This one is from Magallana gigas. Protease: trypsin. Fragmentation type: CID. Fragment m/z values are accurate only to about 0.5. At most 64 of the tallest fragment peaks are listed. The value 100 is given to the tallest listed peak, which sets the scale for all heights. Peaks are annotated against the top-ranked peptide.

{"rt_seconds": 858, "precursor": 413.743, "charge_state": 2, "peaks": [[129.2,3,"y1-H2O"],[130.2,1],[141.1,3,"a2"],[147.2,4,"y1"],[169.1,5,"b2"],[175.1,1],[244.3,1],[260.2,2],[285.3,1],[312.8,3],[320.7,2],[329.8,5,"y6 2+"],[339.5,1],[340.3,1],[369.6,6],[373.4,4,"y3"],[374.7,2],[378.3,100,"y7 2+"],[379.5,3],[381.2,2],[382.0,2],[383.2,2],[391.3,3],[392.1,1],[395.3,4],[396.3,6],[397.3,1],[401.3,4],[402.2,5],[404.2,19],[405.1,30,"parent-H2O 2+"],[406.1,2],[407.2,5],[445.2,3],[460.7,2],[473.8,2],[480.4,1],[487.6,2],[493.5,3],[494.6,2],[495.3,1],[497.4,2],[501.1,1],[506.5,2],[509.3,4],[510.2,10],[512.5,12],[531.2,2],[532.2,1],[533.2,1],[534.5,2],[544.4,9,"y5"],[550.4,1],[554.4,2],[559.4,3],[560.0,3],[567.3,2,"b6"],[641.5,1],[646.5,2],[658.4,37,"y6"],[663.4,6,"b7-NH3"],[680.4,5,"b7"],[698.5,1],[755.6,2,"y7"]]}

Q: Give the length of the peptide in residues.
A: A total of 8 residues.

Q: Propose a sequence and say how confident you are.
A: APNGNLLK (99%)

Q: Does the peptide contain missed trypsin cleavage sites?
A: None.

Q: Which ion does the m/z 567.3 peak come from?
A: The peak at m/z 567.3 is b6: the first 6 residues (APNGNL), charge 1+.